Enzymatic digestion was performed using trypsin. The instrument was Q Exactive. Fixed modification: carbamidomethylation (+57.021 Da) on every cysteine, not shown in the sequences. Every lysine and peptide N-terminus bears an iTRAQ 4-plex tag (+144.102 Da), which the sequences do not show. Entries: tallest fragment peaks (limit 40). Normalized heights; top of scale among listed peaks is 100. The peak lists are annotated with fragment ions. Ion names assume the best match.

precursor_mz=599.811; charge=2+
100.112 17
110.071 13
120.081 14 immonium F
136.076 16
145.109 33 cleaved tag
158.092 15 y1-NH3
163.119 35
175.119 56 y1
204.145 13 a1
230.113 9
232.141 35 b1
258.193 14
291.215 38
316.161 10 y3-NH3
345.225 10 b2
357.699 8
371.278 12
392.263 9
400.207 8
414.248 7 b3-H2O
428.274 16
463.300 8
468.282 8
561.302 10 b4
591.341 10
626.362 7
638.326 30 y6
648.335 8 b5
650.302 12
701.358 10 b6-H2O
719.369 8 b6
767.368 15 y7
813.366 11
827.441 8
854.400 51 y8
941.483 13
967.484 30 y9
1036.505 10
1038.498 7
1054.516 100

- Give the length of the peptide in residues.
  10 residues long.

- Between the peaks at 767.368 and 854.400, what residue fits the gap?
  Measured gap 87.032 versus residue mass 87.032: a match to serine (S).

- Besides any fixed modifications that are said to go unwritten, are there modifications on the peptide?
  No, none.

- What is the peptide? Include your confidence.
  SISESAFSAR
Match probability: 0.99